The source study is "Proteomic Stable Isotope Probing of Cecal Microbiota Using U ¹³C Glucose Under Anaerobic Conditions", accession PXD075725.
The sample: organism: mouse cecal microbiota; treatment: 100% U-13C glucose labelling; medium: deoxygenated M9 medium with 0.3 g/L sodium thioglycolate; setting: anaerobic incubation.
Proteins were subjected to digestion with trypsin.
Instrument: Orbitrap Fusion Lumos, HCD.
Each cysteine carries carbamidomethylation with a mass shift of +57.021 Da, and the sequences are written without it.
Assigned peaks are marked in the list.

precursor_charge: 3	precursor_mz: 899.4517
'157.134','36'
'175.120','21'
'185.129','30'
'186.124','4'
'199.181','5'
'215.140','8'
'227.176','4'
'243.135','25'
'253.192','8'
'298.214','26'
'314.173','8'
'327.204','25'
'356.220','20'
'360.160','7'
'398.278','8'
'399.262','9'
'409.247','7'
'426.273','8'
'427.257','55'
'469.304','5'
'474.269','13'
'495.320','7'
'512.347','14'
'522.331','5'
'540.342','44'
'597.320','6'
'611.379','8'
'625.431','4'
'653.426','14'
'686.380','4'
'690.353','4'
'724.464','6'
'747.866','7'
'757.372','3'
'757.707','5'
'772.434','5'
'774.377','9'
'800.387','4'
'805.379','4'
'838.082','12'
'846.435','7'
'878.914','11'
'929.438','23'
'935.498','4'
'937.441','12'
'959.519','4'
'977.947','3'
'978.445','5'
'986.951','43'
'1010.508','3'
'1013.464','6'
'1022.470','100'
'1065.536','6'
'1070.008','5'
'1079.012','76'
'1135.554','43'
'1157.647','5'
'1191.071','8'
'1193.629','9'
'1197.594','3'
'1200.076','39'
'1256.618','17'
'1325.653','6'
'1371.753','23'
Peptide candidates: no confident match